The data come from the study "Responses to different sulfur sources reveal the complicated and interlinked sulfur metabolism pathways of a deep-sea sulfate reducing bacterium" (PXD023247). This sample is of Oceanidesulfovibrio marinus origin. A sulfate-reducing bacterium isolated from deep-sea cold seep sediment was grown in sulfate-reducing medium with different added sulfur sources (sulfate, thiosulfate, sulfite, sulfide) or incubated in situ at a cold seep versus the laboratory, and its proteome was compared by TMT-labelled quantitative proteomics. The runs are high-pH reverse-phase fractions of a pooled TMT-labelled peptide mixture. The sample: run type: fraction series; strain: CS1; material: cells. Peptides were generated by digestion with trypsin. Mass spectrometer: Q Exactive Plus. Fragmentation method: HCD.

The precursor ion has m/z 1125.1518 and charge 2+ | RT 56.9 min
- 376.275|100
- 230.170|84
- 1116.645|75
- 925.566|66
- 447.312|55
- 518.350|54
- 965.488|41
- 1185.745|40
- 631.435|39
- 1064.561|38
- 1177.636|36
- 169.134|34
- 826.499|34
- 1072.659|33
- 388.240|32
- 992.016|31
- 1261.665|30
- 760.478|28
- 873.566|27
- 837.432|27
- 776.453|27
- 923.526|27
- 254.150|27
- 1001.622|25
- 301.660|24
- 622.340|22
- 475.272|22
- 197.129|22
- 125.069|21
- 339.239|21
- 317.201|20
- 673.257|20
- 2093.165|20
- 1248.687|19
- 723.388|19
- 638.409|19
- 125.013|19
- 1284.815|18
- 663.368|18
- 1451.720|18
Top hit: (tmt)-SASFTNQVLAQLELAAK(tmt)
Chance of being right: 0.99
Modified residues: a TMT 6/10/11-plex tag on the N-terminus and a TMT 6/10/11-plex tag on K17 | Theoretical neutral mass: 2248.2833 Da | Share of listed intensity explained: 64% | Cleavages seen: 16 of 16 | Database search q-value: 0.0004 | Source protein: Adenosylhomocysteinase (ahcY, A0A6P1ZNC1)
What each peak is: intact tag = 230.170 | b1 = 317.201 | y1 = 376.275 | b2 = 388.240 | y2 = 447.312 | b3 = 475.272 | y3 = 518.350 | b4 = 622.340 | y4 = 631.435 | b5 = 723.388 | y5 = 760.478 | b6 = 837.432 | y6 = 873.566 | b7 = 965.488 | y7 = 1001.622 | b8 = 1064.561 | y8 = 1072.659 | precursor-17^2 = 1116.645 | b9 = 1177.636 | y9 = 1185.745 | b10 = 1248.687 | y10 = 1284.815